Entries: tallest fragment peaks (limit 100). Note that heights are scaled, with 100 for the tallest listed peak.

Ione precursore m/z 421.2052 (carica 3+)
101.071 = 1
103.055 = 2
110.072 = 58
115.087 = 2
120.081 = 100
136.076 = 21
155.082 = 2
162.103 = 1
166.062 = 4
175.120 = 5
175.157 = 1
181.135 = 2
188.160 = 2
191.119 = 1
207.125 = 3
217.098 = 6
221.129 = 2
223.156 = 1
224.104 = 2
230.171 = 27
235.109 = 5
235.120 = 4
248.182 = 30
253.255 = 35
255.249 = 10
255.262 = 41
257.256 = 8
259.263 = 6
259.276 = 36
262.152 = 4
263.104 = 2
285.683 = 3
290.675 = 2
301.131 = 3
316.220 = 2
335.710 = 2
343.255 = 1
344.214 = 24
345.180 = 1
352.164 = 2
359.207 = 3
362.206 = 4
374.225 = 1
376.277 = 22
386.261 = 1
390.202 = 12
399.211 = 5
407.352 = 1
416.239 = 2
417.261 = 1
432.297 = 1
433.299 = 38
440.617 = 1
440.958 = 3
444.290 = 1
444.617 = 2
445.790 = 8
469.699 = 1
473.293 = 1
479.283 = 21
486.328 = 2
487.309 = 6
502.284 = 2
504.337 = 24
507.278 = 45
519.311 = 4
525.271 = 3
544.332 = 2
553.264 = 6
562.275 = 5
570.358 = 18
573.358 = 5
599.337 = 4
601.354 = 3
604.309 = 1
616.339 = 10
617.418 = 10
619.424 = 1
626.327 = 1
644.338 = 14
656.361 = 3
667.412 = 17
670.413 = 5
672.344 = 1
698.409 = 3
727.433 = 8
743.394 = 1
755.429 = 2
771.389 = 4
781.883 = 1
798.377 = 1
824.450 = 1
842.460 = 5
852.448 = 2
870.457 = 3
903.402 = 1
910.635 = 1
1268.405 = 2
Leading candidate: [+229.1629]-C[+57.0215]YFYHSR
Conf.: 95%
Modified residues: a TMT 6/10/11-plex tag on the N-terminus and carbamidomethylation on C1
Precursor mass error: +2.0 ppm
Intensity explained: 30%
Backbone bonds with an ion: 6 of 6
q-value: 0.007
Protein match: 26S proteasome regulatory subunit RPN3 (MGAL_10B088474, A0A8B6GHX0)
Protein's organism: Mytilus galloprovincialis
Neutral mass: 1260.594 Da
Marked peaks: 120.081 is immonium F, 110.072 is immonium H, 230.171 is intact tag, 136.076 is immonium Y, 390.202 is b(1), 553.264 is b(2), 399.211 is y(3), 175.120 is y(1), 562.275 is y(4), 262.152 is y(2), 362.206 is a(1), 525.271 is a(2), 672.344 is a(3)

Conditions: Organism: Mytilus galloprovincialis. The sample: run type: fraction series; material: hemocytes; tmt mix: 5 control and 5 Vibrio splendidus infected pools; fraction: high pH fraction 5. The digestion used trypsin. Source instrument: LTQ Orbitrap Elite.